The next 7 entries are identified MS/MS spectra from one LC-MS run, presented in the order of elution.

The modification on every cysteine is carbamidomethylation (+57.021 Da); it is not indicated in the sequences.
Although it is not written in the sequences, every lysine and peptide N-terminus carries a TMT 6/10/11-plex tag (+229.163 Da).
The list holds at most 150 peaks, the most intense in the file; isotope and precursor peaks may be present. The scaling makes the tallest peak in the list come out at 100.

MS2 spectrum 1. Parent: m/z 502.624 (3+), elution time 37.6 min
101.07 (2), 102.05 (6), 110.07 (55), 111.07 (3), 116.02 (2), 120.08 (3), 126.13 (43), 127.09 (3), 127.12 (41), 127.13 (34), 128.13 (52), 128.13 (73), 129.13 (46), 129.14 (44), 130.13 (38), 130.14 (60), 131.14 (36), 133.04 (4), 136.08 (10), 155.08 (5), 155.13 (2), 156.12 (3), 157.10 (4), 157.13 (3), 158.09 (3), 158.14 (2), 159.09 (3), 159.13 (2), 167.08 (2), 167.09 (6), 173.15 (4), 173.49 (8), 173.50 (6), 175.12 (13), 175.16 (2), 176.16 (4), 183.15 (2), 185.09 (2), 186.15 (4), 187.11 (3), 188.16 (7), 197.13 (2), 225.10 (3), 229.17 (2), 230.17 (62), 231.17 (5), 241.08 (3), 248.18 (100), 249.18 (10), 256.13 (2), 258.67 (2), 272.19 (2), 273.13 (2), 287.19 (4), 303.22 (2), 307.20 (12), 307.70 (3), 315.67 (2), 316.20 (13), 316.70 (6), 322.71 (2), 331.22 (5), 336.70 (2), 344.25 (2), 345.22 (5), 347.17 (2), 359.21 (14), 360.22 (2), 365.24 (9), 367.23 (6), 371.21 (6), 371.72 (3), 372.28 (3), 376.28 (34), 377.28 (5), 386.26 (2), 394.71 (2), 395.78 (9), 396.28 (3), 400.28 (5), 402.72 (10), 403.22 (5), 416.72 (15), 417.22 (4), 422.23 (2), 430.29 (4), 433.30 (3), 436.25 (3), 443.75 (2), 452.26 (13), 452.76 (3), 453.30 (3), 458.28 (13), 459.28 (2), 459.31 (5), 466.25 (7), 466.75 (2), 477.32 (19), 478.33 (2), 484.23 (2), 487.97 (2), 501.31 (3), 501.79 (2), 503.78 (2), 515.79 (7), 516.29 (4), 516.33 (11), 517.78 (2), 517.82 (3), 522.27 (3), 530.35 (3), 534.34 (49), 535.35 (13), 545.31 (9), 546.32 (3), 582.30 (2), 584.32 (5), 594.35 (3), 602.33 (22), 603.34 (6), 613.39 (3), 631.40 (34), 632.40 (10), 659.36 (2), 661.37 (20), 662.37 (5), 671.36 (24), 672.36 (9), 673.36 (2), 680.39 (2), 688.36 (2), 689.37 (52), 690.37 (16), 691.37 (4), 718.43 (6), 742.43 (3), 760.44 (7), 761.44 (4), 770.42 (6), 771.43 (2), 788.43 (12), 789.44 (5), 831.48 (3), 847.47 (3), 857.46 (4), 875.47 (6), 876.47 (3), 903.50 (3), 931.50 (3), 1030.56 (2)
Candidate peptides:
#1 EVSGSVSPGTK (confidence 99%)
PTMs: only the fixed ones | Bond coverage: 10 of 10
Peak annotations:
| m/z | ion |
|---|---|
| 102.05 | immonium E |
| 126.13 | reporter |
| 127.09 | internal-PG-CO |
| 127.12 | reporter |
| 127.13 | reporter |
| 128.13 | reporter |
| 128.13 | reporter |
| 129.13 | reporter |
| 129.14 | reporter |
| 130.13 | reporter |
| 130.14 | reporter |
| 131.14 | reporter |
| 155.08 | internal-PG |
| 157.10 | internal-SP-CO |
| 167.08 | internal-SP-H2O |
| 185.09 | internal-SP |
| 187.11 | internal-VS |
| 230.17 | cleaved tag |
| 231.17 | cleaved tag isotope |
| 256.13 | internal-PGT |
| 258.67 | y3-H2O++ |
| 307.20 | y4-H2O++ |
| 307.70 | y4-H2O++ isotope |
| 316.20 | y4++ |
| 316.70 | y4++ isotope |
| 331.22 | a1 |
| 359.21 | b1 |
| 360.22 | b1 isotope |
| 376.28 | y1 |
| 377.28 | y1 isotope |
| 430.29 | a2 |
| 458.28 | b2 |
| 459.31 | y2-H2O |
| 477.32 | y2 |
| 478.33 | y2 isotope |
| 515.79 | y9-H2O++ |
| 516.29 | y9-H2O++ isotope |
| 516.33 | y3-H2O |
| 534.34 | y3 |
| 535.35 | y3 isotope |
| 545.31 | b3 |
| 546.32 | b3 isotope |
| 584.32 | b4-H2O |
| 602.33 | b4 |
| 603.34 | b4 isotope |
| 613.39 | y4-H2O |
| 631.40 | y4 |
| 632.40 | y4 isotope |
| 661.37 | a5 |
| 662.37 | a5 isotope |
| 671.36 | b5-H2O |
| 672.36 | b5-H2O isotope |
| 673.36 | b5-H2O 2nd isotope |
| 689.37 | b5 |
| 690.37 | b5 isotope |
| 691.37 | b5 2nd isotope |
| 718.43 | y5 |
| 760.44 | a6 |
| 761.44 | a6 isotope |
| 770.42 | b6-H2O |
| 771.43 | b6-H2O isotope |
| 788.43 | b6 |
| 789.44 | b6 isotope |
| 847.47 | a7 |
| 857.46 | b7-H2O |
| 875.47 | b7 |
| 876.47 | b7 isotope |

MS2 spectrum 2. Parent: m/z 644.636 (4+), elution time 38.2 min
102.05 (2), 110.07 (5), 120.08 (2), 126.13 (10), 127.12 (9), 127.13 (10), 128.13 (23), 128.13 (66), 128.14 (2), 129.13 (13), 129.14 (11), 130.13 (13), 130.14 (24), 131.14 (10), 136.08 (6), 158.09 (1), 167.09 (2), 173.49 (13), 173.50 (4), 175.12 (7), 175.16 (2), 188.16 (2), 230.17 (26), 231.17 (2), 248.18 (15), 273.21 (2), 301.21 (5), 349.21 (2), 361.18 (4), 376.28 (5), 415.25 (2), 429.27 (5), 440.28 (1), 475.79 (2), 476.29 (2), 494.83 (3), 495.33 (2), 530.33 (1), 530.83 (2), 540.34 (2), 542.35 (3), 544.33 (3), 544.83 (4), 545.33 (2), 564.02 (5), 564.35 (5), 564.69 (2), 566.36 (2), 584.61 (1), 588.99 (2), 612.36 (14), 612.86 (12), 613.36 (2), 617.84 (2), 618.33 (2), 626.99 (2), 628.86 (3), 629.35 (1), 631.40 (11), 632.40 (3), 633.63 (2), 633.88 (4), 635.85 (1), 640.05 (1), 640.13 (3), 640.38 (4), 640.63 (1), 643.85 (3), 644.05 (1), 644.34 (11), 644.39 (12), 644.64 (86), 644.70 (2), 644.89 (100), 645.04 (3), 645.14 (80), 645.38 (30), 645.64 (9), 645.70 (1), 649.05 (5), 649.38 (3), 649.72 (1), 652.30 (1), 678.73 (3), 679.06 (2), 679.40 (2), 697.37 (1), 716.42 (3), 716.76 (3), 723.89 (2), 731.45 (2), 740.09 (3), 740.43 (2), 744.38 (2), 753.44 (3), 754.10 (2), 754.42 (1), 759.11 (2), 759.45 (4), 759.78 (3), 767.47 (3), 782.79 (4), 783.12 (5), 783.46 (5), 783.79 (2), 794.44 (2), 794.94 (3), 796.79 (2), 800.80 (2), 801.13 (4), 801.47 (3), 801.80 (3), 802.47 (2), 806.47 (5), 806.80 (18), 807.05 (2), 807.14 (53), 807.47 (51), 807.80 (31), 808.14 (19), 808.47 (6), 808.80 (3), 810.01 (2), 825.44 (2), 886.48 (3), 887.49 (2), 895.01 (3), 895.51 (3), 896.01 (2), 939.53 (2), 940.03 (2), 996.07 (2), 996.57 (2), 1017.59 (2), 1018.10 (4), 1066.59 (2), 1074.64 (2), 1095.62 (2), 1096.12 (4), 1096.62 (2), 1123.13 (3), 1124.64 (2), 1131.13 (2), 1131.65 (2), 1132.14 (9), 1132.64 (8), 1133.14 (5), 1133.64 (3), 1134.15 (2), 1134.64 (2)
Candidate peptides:
#1 AQLGGTEAGKSEKPGTK (confidence 99%)
PTMs: only the fixed ones | Bond coverage: 8 of 16
Peak annotations:
| m/z | ion |
|---|---|
| 102.05 | immonium E |
| 126.13 | reporter |
| 127.12 | reporter |
| 127.13 | reporter |
| 128.13 | reporter |
| 128.13 | reporter |
| 128.14 | reporter |
| 129.13 | reporter |
| 129.14 | reporter |
| 130.13 | reporter |
| 130.14 | reporter |
| 131.14 | reporter |
| 230.17 | cleaved tag |
| 231.17 | cleaved tag isotope |
| 273.21 | a1 |
| 301.21 | b1 |
| 376.28 | y1 |
| 429.27 | b2 |
| 494.83 | y5++ |
| 495.33 | y5++ isotope |
| 540.34 | y9+++ |
| 542.35 | b3 |
| 564.02 | y10+++ |
| 564.35 | y10+++ isotope |
| 564.69 | y10+++ 2nd isotope |
| 631.40 | y4 |
| 632.40 | y4 isotope |
| 640.13 | prec-H2O++++ |
| 640.38 | prec-NH3++++ |
| 640.63 | prec-NH3++++ isotope |
| 644.64 | prec++++ |
| 644.89 | prec++++ isotope |
| 645.14 | prec++++ 2nd isotope |
| 645.38 | prec++++ 3rd isotope |
| 649.05 | b13+++ |
| 649.38 | b13+++ isotope |
| 649.72 | b13+++ 2nd isotope |
| 678.73 | y14+++ |
| 679.06 | y14+++ isotope |
| 679.40 | y14+++ 2nd isotope |
| 716.42 | y15+++ |
| 716.76 | y15+++ isotope |
| 759.11 | y16+++ |
| 759.45 | y16+++ isotope |
| 759.78 | y16+++ 2nd isotope |
| 794.44 | b12++ |
| 794.94 | b12++ isotope |
| 810.01 | y9++ |
| 886.48 | b7 |
| 887.49 | b7 isotope |
| 1017.59 | y14++ |
| 1018.10 | y14++ isotope |

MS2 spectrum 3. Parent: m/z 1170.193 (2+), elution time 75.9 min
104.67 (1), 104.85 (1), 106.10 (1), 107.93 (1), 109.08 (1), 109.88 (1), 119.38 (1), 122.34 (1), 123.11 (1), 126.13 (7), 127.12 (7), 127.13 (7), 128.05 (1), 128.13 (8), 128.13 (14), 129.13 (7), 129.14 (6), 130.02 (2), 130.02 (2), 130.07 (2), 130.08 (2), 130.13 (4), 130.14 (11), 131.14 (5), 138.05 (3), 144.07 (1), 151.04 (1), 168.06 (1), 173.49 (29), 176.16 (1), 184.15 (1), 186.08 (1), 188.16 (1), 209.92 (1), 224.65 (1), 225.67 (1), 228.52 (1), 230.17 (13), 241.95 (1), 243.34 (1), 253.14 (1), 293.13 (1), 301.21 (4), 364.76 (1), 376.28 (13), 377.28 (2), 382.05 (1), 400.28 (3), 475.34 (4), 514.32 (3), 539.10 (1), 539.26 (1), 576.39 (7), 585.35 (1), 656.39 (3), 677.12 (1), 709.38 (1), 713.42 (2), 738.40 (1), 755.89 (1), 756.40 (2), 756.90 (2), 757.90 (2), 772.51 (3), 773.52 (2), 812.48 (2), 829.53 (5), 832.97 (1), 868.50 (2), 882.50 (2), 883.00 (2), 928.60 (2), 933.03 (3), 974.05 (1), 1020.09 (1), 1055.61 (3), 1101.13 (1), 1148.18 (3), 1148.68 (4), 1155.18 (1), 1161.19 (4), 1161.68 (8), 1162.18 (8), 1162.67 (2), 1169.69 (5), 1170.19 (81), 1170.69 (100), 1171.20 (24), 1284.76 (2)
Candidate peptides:
#1 AVNAAGVSRPSATVGPVTVK (confidence 99%)
PTMs: only the fixed ones | Bond coverage: 15 of 19
Peak annotations:
| m/z | ion |
|---|---|
| 126.13 | reporter |
| 127.12 | reporter |
| 127.13 | reporter |
| 128.13 | reporter |
| 128.13 | reporter |
| 129.13 | reporter |
| 129.14 | reporter |
| 130.13 | reporter |
| 130.14 | reporter |
| 131.14 | reporter |
| 230.17 | cleaved tag |
| 301.21 | b1 |
| 376.28 | y1 |
| 377.28 | y1 isotope |
| 400.28 | b2 |
| 475.34 | y2 |
| 514.32 | b3 |
| 576.39 | y3 |
| 585.35 | b4 |
| 656.39 | b5 |
| 713.42 | b6 |
| 772.51 | y5 |
| 773.52 | y5 isotope |
| 812.48 | b7 |
| 829.53 | y6 |
| 832.97 | b16++ |
| 882.50 | b17++ |
| 883.00 | b17++ isotope |
| 928.60 | y7 |
| 933.03 | b18++ |
| 974.05 | b19-NH3++ |
| 1020.09 | y19++ |
| 1055.61 | b9 |
| 1161.19 | prec-H2O++ |
| 1161.68 | prec-NH3++ |
| 1162.18 | prec-NH3++ isotope |
| 1162.67 | prec-NH3++ 2nd isotope |
| 1170.19 | prec++ |
| 1170.69 | prec++ isotope |
| 1171.20 | prec++ 2nd isotope |

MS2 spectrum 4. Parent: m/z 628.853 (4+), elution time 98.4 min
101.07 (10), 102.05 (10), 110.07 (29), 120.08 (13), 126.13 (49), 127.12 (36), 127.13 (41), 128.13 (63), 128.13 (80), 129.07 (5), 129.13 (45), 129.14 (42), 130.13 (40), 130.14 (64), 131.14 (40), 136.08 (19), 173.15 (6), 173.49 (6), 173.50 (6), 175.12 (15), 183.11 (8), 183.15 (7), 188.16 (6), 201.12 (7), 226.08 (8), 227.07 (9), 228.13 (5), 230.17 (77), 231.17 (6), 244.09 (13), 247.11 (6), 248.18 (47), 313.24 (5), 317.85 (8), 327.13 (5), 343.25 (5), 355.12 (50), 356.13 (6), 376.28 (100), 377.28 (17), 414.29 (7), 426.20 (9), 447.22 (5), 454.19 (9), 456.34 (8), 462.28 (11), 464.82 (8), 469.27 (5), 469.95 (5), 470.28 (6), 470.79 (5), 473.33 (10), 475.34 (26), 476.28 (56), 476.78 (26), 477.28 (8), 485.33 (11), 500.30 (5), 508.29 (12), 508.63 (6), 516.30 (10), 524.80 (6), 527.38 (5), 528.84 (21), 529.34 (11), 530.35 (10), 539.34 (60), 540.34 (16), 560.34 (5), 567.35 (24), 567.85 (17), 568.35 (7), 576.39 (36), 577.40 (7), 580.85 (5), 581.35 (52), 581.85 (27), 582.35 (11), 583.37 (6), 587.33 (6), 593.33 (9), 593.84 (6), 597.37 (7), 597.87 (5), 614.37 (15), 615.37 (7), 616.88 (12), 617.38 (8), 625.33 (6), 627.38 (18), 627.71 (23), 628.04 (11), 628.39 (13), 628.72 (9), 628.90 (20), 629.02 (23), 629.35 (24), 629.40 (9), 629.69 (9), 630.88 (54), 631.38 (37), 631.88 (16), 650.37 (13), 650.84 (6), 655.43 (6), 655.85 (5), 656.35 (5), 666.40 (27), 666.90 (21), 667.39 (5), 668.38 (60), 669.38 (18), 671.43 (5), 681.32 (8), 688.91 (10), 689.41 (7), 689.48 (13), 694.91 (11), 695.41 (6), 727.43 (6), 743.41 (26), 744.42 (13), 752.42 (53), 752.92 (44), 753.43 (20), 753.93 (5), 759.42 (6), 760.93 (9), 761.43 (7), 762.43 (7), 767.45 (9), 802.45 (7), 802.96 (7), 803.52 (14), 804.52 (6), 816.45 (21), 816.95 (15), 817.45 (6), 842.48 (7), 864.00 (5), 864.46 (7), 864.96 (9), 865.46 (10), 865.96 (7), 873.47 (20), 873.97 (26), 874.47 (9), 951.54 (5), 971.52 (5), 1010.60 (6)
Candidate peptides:
#1 GCFKPIVAGDQNVEYK (confidence 99%)
PTMs: only the fixed ones | Bond coverage: 13 of 15
Peak annotations:
| m/z | ion |
|---|---|
| 101.07 | immonium Q |
| 102.05 | immonium E |
| 120.08 | immonium F |
| 126.13 | reporter |
| 127.12 | reporter |
| 127.13 | reporter |
| 128.13 | reporter |
| 128.13 | reporter |
| 129.07 | internal-AG |
| 129.13 | reporter |
| 129.14 | reporter |
| 130.13 | reporter |
| 130.14 | reporter |
| 131.14 | reporter |
| 136.08 | immonium Y |
| 228.13 | internal-VAG |
| 230.17 | cleaved tag |
| 231.17 | cleaved tag isotope |
| 244.09 | internal-DQ |
| 376.28 | y1 |
| 377.28 | y1 isotope |
| 447.22 | b2 |
| 476.28 | b4++ |
| 476.78 | b4++ isotope |
| 477.28 | b4++ 2nd isotope |
| 524.80 | b5++ |
| 539.34 | y2 |
| 540.34 | y2 isotope |
| 581.35 | b6++ |
| 581.85 | b6++ isotope |
| 582.35 | b6++ 2nd isotope |
| 630.88 | b7++ |
| 631.38 | b7++ isotope |
| 631.88 | b7++ 2nd isotope |
| 650.37 | y3-H2O |
| 666.40 | b8++ |
| 666.90 | b8++ isotope |
| 668.38 | y3 |
| 669.38 | y3 isotope |
| 694.91 | b9++ |
| 695.41 | b9++ isotope |
| 743.41 | b10-H2O++ |
| 752.42 | b10++ |
| 752.92 | b10++ isotope |
| 753.43 | b10++ 2nd isotope |
| 753.93 | b10++ 3rd isotope |
| 767.45 | y4 |
| 816.45 | b11++ |
| 816.95 | b11++ isotope |
| 817.45 | b11++ 2nd isotope |
| 864.46 | y5-NH3 |
| 864.96 | b12-NH3++ |
| 865.46 | b12-NH3++ isotope |
| 865.96 | b12-NH3++ 2nd isotope |
| 873.47 | b12++ |
| 873.97 | b12++ isotope |
| 874.47 | b12++ 2nd isotope |
| 951.54 | b4 |

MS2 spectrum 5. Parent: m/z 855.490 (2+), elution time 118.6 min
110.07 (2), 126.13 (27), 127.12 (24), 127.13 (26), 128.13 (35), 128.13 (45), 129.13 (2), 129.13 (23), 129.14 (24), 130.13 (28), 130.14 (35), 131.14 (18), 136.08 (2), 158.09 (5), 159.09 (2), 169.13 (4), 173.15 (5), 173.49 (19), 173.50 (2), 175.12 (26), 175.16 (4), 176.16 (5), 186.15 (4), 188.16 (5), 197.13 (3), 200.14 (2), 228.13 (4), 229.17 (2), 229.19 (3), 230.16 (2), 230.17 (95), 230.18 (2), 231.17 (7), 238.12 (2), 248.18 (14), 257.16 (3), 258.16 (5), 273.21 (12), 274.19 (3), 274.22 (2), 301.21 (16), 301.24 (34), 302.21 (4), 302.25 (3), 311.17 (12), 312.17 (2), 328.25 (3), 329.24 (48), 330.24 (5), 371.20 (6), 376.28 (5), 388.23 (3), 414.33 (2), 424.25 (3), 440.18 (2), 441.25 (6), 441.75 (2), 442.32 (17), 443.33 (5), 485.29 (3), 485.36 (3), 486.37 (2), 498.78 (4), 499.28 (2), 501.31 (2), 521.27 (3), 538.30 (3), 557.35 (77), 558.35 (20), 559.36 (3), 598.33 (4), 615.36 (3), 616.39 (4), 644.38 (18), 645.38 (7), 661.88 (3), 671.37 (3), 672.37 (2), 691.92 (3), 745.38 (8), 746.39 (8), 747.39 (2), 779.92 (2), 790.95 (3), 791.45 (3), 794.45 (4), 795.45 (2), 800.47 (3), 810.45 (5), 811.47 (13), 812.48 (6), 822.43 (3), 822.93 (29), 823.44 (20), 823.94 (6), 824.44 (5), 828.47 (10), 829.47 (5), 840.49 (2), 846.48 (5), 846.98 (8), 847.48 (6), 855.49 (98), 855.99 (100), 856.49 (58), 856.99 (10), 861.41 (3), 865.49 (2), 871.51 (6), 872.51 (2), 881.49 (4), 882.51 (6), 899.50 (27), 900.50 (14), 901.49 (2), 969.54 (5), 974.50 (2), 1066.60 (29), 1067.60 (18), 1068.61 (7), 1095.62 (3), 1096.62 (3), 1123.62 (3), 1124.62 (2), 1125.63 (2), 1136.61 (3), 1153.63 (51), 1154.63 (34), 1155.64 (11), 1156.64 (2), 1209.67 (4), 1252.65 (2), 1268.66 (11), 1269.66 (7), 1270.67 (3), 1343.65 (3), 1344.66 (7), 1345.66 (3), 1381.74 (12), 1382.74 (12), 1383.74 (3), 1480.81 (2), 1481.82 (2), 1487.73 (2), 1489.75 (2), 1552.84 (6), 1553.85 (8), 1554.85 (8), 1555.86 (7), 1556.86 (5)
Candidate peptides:
#1 VLDSPSAPVNLNVR (confidence 99%)
PTMs: only the fixed ones | Bond coverage: 12 of 13
Peak annotations:
| m/z | ion |
|---|---|
| 126.13 | reporter |
| 127.12 | reporter |
| 127.13 | reporter |
| 128.13 | reporter |
| 128.13 | reporter |
| 129.13 | reporter |
| 129.13 | reporter |
| 129.14 | reporter |
| 130.13 | reporter |
| 130.14 | reporter |
| 131.14 | reporter |
| 158.09 | y1-NH3 |
| 169.13 | internal-PV-CO |
| 175.12 | y1 |
| 197.13 | internal-PV |
| 200.14 | internal-NL-CO |
| 228.13 | internal-NL |
| 230.17 | cleaved tag |
| 231.17 | cleaved tag isotope |
| 257.16 | y2-NH3 |
| 274.19 | y2 |
| 301.24 | a1 |
| 302.25 | a1 isotope |
| 311.17 | internal-PVN |
| 312.17 | internal-PVN isotope |
| 329.24 | b1 |
| 330.24 | b1 isotope |
| 371.20 | y3-NH3 |
| 388.23 | y3 |
| 414.33 | a2 |
| 424.25 | internal-PVNL |
| 442.32 | b2 |
| 443.33 | b2 isotope |
| 501.31 | y4 |
| 538.30 | internal-PVNLN |
| 557.35 | b3 |
| 558.35 | b3 isotope |
| 559.36 | b3 2nd isotope |
| 598.33 | y5-NH3 |
| 615.36 | y5 |
| 616.39 | a4 |
| 644.38 | b4 |
| 645.38 | b4 isotope |
| 794.45 | y7-NH3 |
| 795.45 | y7-NH3 isotope |
| 800.47 | a6 |
| 810.45 | b6-H2O |
| 811.47 | y7 |
| 812.48 | y7 isotope |
| 828.47 | b6 |
| 829.47 | b6 isotope |
| 846.48 | prec-H2O++ |
| 846.98 | prec-NH3++ |
| 847.48 | prec-NH3++ isotope |
| 855.49 | prec++ |
| 855.99 | prec++ isotope |
| 856.49 | prec++ 2nd isotope |
| 856.99 | prec++ 3rd isotope |
| 865.49 | y8-NH3 |
| 871.51 | a7 |
| 872.51 | a7 isotope |
| 881.49 | b7-H2O |
| 882.51 | y8 |
| 899.50 | b7 |
| 900.50 | b7 isotope |
| 969.54 | y9 |
| 1066.60 | y10 |
| 1067.60 | y10 isotope |
| 1068.61 | y10 2nd isotope |
| 1095.62 | b9 |
| 1096.62 | b9 isotope |
| 1136.61 | y11-NH3 |
| 1153.63 | y11 |
| 1154.63 | y11 isotope |
| 1155.64 | y11 2nd isotope |
| 1156.64 | y11 3rd isotope |
| 1209.67 | b10 |
| 1268.66 | y12 |
| 1269.66 | y12 isotope |
| 1270.67 | y12 2nd isotope |
| 1381.74 | y13 |
| 1382.74 | y13 isotope |
| 1383.74 | y13 2nd isotope |

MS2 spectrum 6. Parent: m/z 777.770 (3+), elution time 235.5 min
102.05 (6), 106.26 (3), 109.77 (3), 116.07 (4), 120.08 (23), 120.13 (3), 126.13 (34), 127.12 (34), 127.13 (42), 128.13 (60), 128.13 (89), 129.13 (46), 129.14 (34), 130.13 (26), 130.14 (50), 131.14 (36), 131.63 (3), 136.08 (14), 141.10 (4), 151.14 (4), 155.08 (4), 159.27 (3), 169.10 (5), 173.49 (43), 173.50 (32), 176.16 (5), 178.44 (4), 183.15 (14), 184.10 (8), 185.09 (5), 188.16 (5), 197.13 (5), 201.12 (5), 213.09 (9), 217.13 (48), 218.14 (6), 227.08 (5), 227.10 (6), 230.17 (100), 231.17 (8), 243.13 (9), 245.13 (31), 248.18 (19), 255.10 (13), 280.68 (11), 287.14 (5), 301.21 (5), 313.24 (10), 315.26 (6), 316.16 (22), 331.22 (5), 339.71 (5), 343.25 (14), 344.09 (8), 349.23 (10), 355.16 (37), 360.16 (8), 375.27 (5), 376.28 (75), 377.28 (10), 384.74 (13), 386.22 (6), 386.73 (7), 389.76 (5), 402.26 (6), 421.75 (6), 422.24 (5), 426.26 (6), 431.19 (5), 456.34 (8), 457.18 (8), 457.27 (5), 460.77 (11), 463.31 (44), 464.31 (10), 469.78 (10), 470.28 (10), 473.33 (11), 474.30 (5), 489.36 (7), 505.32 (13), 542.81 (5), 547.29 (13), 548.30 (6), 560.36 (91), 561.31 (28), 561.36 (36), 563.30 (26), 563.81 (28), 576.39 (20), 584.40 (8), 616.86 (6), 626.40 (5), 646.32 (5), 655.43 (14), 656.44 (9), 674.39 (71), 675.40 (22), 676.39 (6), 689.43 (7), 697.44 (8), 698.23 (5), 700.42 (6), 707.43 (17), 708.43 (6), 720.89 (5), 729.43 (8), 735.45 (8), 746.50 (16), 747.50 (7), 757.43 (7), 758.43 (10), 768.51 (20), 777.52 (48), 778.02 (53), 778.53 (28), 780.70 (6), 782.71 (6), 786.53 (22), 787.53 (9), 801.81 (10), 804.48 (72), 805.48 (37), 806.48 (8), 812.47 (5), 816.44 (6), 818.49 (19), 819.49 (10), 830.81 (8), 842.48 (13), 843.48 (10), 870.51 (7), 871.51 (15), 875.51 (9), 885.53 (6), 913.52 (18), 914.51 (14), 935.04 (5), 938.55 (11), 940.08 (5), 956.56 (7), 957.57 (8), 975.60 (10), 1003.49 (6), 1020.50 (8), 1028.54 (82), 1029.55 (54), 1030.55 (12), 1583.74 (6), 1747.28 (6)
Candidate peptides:
#1 TTELPAADPFALAPFPSK (confidence 99%)
PTMs: only the fixed ones | Bond coverage: 12 of 17
Peak annotations:
| m/z | ion |
|---|---|
| 102.05 | immonium E |
| 120.08 | immonium F |
| 126.13 | reporter |
| 127.12 | reporter |
| 127.13 | reporter |
| 128.13 | reporter |
| 128.13 | reporter |
| 129.13 | reporter |
| 129.14 | reporter |
| 130.13 | reporter |
| 130.14 | reporter |
| 131.14 | reporter |
| 230.17 | cleaved tag |
| 231.17 | cleaved tag isotope |
| 280.68 | y3++ |
| 316.16 | internal-PFA |
| 331.22 | b1 |
| 355.16 | internal-PAAD |
| 360.16 | internal-DPF |
| 376.28 | y1 |
| 377.28 | y1 isotope |
| 431.19 | internal-ADPF |
| 463.31 | y2 |
| 464.31 | y2 isotope |
| 560.36 | y3 |
| 561.31 | b3 |
| 561.36 | y3 isotope |
| 674.39 | b4 |
| 675.40 | b4 isotope |
| 707.43 | y4 |
| 708.43 | y4 isotope |
| 804.48 | y5 |
| 805.48 | y5 isotope |
| 806.48 | y5 2nd isotope |
| 842.48 | b6 |
| 843.48 | b6 isotope |
| 875.51 | y6 |
| 913.52 | b7 |
| 914.51 | b7 isotope |
| 1028.54 | b8 |
| 1029.55 | b8 isotope |
| 1030.55 | b8 2nd isotope |

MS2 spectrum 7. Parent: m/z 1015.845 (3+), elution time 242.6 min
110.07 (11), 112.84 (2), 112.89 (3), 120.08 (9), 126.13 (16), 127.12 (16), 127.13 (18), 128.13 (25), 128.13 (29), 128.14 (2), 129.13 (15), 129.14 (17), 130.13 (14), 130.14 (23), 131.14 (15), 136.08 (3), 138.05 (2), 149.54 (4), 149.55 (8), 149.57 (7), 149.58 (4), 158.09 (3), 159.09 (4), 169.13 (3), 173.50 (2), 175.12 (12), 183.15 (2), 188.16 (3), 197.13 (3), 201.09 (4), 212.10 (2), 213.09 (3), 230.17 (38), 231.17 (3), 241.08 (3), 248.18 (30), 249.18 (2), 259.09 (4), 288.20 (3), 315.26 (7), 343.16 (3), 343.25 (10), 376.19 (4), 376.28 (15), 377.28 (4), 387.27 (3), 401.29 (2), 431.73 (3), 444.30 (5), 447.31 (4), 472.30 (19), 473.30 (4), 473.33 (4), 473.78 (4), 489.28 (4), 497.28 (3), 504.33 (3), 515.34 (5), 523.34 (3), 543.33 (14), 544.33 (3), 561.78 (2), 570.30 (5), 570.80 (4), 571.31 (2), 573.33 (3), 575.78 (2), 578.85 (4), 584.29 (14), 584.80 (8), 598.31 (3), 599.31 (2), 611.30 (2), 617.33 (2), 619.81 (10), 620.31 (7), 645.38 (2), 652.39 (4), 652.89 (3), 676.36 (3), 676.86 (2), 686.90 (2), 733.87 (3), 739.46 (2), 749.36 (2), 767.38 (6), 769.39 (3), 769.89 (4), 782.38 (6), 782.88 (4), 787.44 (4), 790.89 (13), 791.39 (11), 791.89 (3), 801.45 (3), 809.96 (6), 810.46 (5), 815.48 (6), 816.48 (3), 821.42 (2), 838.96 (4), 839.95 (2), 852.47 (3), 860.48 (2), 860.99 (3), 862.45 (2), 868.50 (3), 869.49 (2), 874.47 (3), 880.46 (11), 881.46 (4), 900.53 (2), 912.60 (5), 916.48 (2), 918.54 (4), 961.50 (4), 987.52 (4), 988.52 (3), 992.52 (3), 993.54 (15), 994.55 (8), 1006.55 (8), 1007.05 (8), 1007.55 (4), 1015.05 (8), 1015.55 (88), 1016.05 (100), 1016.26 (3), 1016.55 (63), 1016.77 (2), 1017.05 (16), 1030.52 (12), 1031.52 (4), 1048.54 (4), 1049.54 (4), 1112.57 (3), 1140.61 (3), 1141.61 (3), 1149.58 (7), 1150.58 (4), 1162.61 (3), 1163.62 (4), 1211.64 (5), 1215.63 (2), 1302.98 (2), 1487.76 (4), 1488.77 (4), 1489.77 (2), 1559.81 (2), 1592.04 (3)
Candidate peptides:
#1 EFSSSLLFAEEEGLQTSSSGLQLSNR (confidence 99%)
PTMs: only the fixed ones | Bond coverage: 14 of 25
Peak annotations:
| m/z | ion |
|---|---|
| 120.08 | immonium F |
| 126.13 | reporter |
| 127.12 | reporter |
| 127.13 | reporter |
| 128.13 | reporter |
| 128.13 | reporter |
| 128.14 | reporter |
| 129.13 | reporter |
| 129.14 | reporter |
| 130.13 | reporter |
| 130.14 | reporter |
| 131.14 | reporter |
| 158.09 | y1-NH3 |
| 175.12 | y1 |
| 230.17 | cleaved tag |
| 231.17 | cleaved tag isotope |
| 376.19 | y3 |
| 489.28 | y4 |
| 617.33 | y5 |
| 749.36 | b5-H2O |
| 767.38 | b5 |
| 787.44 | y7 |
| 862.45 | b6-H2O |
| 874.47 | y8 |
| 880.46 | b6 |
| 881.46 | b6 isotope |
| 961.50 | y9 |
| 993.54 | b7 |
| 994.55 | b7 isotope |
| 1030.52 | y10-H2O |
| 1031.52 | y10-H2O isotope |
| 1048.54 | y10 |
| 1049.54 | y10 isotope |
| 1140.61 | b8 |
| 1141.61 | b8 isotope |
| 1149.58 | y11 |
| 1150.58 | y11 isotope |
| 1211.64 | b9 |

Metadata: In terms of species, the sample is from Sus scrofa domesticus. Conditions of this sample: strain: Large White; material: myocardial tissue. Peptides were produced with trypsin as the protease. Fragmentation was carried out by HCD, with Orbitrap Fusion as the instrument.